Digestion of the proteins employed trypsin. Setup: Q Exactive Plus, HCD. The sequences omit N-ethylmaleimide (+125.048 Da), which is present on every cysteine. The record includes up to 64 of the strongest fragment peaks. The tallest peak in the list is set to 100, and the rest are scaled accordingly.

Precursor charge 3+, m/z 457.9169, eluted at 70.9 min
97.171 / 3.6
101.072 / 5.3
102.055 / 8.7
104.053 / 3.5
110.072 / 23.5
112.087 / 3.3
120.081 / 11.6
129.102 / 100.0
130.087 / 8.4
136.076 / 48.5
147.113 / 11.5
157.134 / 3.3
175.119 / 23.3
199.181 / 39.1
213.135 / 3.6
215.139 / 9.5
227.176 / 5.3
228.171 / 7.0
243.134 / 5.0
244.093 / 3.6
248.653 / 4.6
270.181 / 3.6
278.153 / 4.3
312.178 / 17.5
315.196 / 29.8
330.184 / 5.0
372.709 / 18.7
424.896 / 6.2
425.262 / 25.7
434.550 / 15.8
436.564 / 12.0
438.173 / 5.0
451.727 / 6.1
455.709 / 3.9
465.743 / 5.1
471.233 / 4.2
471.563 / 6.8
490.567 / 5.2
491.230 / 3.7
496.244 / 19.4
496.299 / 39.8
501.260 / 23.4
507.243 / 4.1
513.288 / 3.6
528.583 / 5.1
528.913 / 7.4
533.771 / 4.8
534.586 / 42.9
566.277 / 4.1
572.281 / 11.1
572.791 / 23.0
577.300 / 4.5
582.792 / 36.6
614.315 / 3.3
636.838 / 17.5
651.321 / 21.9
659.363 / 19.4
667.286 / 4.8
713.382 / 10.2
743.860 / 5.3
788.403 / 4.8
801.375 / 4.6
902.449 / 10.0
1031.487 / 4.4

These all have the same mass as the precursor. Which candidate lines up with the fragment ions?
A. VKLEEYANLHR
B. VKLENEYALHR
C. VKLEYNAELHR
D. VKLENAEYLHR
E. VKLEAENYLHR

Answer: B (VKLENEYALHR). Matched b and y ion counts: 10 for A, 16 for B, 10 for C, 11 for D and 10 for E.

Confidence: 0.99
Annotated peaks: {"175.119": "y1 +R", "312.178": "y2 +H", "425.262": "y3 +L", "213.135": "y3++", "496.299": "y4 +A", "248.653": "y4++", "659.363": "y5 +Y", "330.184": "y5++", "788.403": "y6 +E", "902.449": "y7 +N", "451.727": "y7++", "1031.487": "y8 +E", "572.791": "y9++ +L", "636.838": "y10++ +K", "424.896": "y10+++", "228.171": "b2 +VK", "713.382": "b6", "507.243": "y8-H2O++", "102.055": "Imm-E", "110.072": "Imm-H", "112.087": "Imm-R-NH3", "136.076": "Imm-Y"}